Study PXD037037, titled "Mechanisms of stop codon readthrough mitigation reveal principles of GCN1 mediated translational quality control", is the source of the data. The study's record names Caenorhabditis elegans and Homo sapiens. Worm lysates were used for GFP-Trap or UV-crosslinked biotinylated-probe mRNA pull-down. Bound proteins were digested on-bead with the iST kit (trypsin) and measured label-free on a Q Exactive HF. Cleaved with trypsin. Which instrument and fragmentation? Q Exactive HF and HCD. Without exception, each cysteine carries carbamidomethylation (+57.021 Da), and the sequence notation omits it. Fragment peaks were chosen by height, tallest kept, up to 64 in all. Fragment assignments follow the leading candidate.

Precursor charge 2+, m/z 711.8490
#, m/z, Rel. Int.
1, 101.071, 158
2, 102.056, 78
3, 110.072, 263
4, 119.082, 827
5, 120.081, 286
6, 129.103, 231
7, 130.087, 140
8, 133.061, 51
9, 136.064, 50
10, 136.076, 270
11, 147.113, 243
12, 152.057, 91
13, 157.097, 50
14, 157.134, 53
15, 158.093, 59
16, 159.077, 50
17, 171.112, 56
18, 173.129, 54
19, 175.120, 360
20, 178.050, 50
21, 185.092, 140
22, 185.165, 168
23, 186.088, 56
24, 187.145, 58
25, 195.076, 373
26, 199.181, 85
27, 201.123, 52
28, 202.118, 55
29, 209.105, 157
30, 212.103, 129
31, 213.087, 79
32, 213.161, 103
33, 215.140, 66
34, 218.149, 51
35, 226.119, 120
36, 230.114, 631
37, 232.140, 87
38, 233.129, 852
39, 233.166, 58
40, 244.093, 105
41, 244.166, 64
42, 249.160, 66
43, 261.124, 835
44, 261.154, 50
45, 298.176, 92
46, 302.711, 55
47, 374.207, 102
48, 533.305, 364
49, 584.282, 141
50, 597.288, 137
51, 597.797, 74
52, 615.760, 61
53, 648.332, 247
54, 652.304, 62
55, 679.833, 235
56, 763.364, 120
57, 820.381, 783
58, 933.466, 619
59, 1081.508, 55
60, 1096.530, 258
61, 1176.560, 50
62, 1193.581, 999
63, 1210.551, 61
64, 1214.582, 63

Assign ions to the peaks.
{"y1": 175.120, "y2": 232.140, "y5": 533.305, "y6": 648.332, "y7": 763.364, "y8": 820.381, "y9": 933.466, "y10": 1096.530, "y11": 1193.581, "b2": 230.114, "y1-NH3": 158.093, "y11-NH3": 1176.560, "b2-H2O": 212.103, "b2-NH3": 213.087, "a2": 202.118, "int. IG": 171.112, "int. SI-CO": 173.129, "int. SI": 201.123, "int. QP": 226.119, "int. PY-CO": 233.129, "int. PY": 261.124, "int. PYI": 374.207, "imm. Q": 101.071, "imm. Y": 136.076}

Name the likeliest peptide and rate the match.
TQPYIGDDTSIGR
Assignment confidence: 0.99

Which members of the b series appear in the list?
b2.